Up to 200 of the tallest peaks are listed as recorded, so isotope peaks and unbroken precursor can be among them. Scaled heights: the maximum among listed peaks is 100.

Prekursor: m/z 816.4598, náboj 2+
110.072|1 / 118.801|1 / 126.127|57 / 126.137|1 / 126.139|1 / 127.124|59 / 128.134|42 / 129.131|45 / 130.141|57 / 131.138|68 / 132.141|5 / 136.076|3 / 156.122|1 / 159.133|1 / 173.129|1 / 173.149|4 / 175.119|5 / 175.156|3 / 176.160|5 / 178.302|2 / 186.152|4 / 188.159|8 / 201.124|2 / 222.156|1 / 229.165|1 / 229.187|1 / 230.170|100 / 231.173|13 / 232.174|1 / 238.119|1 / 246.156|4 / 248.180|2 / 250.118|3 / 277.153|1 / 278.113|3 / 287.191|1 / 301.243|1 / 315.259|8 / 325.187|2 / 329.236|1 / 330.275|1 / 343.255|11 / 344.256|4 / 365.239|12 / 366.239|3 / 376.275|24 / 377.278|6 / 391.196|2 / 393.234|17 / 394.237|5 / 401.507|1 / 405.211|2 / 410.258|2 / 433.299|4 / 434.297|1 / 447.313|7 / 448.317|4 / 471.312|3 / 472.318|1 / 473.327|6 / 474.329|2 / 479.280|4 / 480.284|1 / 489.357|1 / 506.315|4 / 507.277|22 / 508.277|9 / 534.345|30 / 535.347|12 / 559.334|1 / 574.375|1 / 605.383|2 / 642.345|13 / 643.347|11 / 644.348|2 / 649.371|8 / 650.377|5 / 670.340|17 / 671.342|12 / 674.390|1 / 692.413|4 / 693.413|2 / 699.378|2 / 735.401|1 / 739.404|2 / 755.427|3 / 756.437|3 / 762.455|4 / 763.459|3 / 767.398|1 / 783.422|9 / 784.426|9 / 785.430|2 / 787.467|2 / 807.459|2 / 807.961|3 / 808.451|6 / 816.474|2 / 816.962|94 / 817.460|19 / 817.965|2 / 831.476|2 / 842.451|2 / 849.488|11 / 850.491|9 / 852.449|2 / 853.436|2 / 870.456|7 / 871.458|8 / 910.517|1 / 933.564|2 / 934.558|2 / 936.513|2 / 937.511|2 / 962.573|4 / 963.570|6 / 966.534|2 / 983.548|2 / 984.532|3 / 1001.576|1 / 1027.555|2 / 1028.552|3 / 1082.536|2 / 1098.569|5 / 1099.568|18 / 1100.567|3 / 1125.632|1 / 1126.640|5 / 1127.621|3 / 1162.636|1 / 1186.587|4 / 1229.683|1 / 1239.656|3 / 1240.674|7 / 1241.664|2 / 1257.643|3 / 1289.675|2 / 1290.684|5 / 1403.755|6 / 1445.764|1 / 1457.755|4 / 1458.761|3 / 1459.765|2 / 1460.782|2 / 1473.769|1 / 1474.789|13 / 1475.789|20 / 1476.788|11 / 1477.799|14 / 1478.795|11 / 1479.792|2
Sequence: [TMT6plex]-YNYLSLDSAK[TMT6plex] (prob. 99%)
Modified residues: a TMT 6/10/11-plex tag on the N-terminus and a TMT 6/10/11-plex tag on K10; Formula: C69[13C]8H120N14[15N]2O22; Monoisotopic mass: 1630.8972 Da; Precursor mass error: +4.8 ppm; Explained intensity: 62%; Residues the ladder does not order: none
Peak annotations:
mz,ion
126.13,tag reporter
126.14,tag reporter
127.12,tag reporter
128.13,tag reporter
129.13,tag reporter
130.14,tag reporter
131.14,tag reporter
132.14,tag reporter+i
136.08,Imm-Y
230.17,tag ion
231.17,tag ion+i
232.17,tag ion+2i
365.24,a1
366.24,a1+i
376.28,y1
377.28,y1+i
391.20,internal NYL
393.23,b1
394.24,b1+i
447.31,y2
448.32,y2+i
479.28,a2
480.28,a2+i
507.28,b2
508.28,b2+i
534.35,y3
535.35,y3+i
642.35,a3
643.35,a3+i
644.35,a3+2i
649.37,y4
650.38,y4+i
670.34,b3
671.34,b3+i
755.43,a4
762.46,y5
763.46,y5+i
783.42,b4
831.48,y6-H2O
849.49,y6
850.49,y6+i
852.45,b5-H2O
853.44,b5-NH3
870.46,b5
962.57,y7
983.55,b6
1098.57,b7
1125.63,y8

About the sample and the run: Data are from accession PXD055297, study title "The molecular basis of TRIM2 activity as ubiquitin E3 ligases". The study covers Homo sapiens and Mus musculus. Lysis, reduction/alkylation, SP3 trypsin digestion, TMT isobaric labelling, pooling, offline high pH reversed-phase fractionation; nanoLC C18 with DDA on Orbitrap Fusion Lumos, positive mode. Sample conditions: method: TMT isobaric labelling, high pH reversed-phase fractionation, nanoLC-MS/MS DDA; fraction: fraction 3. Digestion protease: trypsin. Precursors were fragmented using HCD.